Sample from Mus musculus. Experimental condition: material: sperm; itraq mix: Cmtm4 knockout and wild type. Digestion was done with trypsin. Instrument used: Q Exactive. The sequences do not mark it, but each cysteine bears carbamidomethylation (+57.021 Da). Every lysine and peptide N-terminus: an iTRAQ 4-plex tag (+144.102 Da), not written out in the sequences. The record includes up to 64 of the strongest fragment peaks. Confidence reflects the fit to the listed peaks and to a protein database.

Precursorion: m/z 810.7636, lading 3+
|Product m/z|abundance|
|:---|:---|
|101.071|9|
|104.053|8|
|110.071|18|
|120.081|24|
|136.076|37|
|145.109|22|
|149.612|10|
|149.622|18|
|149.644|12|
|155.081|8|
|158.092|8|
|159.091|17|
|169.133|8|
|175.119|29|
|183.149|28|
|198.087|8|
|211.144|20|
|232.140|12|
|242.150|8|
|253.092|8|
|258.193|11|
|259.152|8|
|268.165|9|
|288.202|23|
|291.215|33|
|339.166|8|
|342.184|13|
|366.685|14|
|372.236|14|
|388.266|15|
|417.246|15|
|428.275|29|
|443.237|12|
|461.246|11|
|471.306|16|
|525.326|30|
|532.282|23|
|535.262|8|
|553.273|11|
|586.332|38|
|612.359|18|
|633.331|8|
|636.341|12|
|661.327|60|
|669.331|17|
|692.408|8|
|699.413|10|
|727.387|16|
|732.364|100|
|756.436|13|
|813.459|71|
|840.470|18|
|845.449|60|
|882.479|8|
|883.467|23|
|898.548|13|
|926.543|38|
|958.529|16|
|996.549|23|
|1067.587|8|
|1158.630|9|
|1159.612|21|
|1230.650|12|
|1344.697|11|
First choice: GTGTAEALLQNAYLTIHN(deam)ELR - probable
Elemental formula: C103[13C]3H172N29[15N]O35
Error: +0.7 ppm
Intensity explained: 46%
Bond coverage: 15 of 20
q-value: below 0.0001
Observed mass: 2429.269 Da
Annotation: imm Q 101.071; imm H 110.071; imm Y 136.076; tag ion 145.109; y1-NH3 158.092; y1 175.119; internal LQ 242.150; internal HN(deam) 253.092; y2 288.202; y3 417.246; b4-H2O 443.237; b4 461.246; b5 532.282; a6 633.331; b6 661.327; y5 669.331; b7 732.364; b8 845.449; y7 883.467; b9 958.529; y8 996.549; y9 1159.612; y10 1230.650; y11 1344.697